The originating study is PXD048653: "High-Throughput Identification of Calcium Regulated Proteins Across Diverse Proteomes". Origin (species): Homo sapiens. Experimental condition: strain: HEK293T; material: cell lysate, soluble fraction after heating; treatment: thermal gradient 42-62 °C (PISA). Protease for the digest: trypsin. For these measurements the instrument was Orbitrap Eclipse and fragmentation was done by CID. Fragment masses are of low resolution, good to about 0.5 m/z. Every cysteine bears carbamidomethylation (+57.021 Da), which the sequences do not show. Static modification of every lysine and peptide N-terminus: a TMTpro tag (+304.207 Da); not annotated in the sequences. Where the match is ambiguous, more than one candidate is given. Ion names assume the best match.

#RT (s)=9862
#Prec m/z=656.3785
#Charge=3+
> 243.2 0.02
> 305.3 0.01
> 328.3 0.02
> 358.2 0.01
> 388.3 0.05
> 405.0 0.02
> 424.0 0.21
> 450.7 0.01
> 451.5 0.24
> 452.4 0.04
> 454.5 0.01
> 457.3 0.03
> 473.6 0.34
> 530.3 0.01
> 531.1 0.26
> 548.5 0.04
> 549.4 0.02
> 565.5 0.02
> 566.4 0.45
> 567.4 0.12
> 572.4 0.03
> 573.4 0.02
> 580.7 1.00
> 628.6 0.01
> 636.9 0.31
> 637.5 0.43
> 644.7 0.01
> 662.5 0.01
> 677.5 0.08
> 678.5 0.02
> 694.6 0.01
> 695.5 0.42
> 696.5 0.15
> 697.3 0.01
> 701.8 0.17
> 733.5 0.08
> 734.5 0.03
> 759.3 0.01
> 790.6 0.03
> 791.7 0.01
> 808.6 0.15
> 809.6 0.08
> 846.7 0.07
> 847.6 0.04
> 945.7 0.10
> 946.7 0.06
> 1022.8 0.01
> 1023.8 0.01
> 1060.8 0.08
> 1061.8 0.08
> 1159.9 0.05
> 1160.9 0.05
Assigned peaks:
y1 451.5
y2 566.4
y3 695.5
y4 808.6
y4^2+ 405.0
b3 662.5
b4 733.5
b5 846.7
b5^2+ 424.0
b6 945.7
b6^2+ 473.6
b7 1060.8
b7^2+ 531.1
b8 1159.9
b8^2+ 580.7
b9^2+ 636.9
y2-H2O 548.5
y3-H2O 677.5
y4-H2O 790.6
b10^2+ or y10-NH3^2+ 701.8
y1 M+1 452.4
y2 M+1 567.4
y3 M+1 696.5
b4 M+1 734.5
y4-H2O M+1 791.7
y4 M+1 809.6
b5 M+1 847.6
b6 M+1 946.7
Ranking:
* DELALVDVLEDK [0.60]
* DELALVDVIEDK [0.40]
Leucine and isoleucine cannot be told apart here.